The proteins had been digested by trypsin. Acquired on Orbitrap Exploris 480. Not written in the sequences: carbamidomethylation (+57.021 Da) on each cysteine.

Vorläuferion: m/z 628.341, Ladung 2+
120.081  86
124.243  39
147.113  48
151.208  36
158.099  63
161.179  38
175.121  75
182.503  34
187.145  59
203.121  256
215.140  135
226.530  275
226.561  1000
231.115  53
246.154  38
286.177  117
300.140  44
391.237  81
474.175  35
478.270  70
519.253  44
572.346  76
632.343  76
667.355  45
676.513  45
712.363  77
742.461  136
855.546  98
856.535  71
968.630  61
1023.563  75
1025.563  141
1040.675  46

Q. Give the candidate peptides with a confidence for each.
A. MVSLISFSPFK
Probability correct: 99%

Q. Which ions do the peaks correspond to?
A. 120.081 Imm-F; 147.113 y1+; 203.121 a2+; 231.115 b2+; 300.140 b3-H2O+; 391.237 y3+; 478.270 y4+; 712.363 y6+; 1025.563 y9+
Probable co-eluting peptide: TLAILGLGGIGLR, 2+, precursor 627.40. Ions: 175.121 y1+; 215.140 b2+; 286.177 b3+; 742.461 y8+; 855.546 y9+; 968.630 y10+